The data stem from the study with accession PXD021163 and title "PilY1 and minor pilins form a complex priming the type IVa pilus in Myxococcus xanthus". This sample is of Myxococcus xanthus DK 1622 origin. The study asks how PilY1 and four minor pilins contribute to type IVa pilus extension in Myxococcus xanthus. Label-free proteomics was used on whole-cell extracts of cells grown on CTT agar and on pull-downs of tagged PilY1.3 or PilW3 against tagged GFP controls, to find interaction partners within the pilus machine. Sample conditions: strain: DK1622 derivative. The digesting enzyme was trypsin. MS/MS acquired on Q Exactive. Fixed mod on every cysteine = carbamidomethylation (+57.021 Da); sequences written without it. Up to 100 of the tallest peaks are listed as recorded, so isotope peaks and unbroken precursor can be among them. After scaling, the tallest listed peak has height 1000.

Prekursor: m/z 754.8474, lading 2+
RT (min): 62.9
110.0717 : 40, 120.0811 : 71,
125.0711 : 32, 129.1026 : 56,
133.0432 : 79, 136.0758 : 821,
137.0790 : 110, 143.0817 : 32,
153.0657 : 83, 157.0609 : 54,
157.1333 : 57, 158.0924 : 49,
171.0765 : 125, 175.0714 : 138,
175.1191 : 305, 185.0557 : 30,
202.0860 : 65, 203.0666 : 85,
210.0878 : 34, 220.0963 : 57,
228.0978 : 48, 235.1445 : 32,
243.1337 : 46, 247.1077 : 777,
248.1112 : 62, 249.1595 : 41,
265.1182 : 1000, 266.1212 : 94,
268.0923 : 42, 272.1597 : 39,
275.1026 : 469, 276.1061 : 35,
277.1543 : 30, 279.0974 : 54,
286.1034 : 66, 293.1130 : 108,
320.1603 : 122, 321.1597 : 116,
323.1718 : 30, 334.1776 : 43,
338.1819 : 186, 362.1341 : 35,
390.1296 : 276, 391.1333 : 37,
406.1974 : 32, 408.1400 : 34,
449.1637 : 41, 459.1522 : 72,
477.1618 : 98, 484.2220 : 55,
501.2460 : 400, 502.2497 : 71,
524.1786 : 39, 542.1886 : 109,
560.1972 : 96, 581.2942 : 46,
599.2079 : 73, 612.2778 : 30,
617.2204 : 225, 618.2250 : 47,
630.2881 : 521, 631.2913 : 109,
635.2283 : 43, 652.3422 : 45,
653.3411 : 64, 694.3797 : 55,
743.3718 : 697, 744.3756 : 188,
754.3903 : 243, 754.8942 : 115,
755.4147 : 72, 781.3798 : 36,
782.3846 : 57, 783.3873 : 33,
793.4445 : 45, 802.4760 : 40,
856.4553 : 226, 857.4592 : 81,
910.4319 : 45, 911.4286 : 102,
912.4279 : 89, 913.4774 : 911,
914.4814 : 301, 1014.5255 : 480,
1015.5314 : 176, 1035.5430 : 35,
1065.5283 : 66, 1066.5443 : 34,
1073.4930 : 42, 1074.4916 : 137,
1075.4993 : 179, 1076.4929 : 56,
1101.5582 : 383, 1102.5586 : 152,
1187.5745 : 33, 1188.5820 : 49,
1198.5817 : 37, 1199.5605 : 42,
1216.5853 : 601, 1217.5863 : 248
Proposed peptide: EYDSTGLLEYYR, probability 99%
Modified residues: none
Elemental formula: C68H97N15O24
Calculated mass: 1507.6831 Da
Intensity explained: 68%
Bond coverage: 10 of 11
Protein: Enolase (eno, Q1D401)
Residues: 264-275
Order not fixed by the main ion series: E1-Y2
Ion assignments: 136.0758 imm. Y, 137.0790 imm. Y isotope, 158.0924 y_1-NH3, 175.0714 DS-CO internal, 175.1191 y_1, 185.0557 DS-H2O internal, 203.0666 DS internal, 243.1337 LE internal, 265.1182 a_2, 266.1212 a_2 isotope, 272.1597 TGL internal, 275.1026 b_2-H2O, 276.1061 b_2-H2O isotope, 279.0974 YD internal, 293.1130 b_2, 338.1819 y_2, 390.1296 b_3-H2O, 391.1333 b_3-H2O isotope, 406.1974 LEY internal, 408.1400 b_3, 477.1618 b_4-H2O, 484.2220 y_3-NH3, 501.2460 y_3, 502.2497 y_3 isotope, 612.2778 y_4-H2O, 630.2881 y_4, 631.2913 y_4 isotope, 635.2283 b_6-H2O, 743.3718 y_5, 744.3756 y_5 isotope, 856.4553 y_6, 857.4592 y_6 isotope, 913.4774 y_7, 914.4814 y_7 isotope, 1014.5255 y_8, 1015.5314 y_8 isotope, 1101.5582 y_9, 1102.5586 y_9 isotope, 1198.5817 y_10-H2O, 1199.5605 y_10-NH3, 1216.5853 y_10, 1217.5863 y_10 isotope
Probably co-isolated: VGYLYEEGSVFSR (2+, m/z 753.37): 320.1603 b_3, 652.3422 y_6, 781.3798 y_7, 910.4319 y_8, 1073.4930 y_9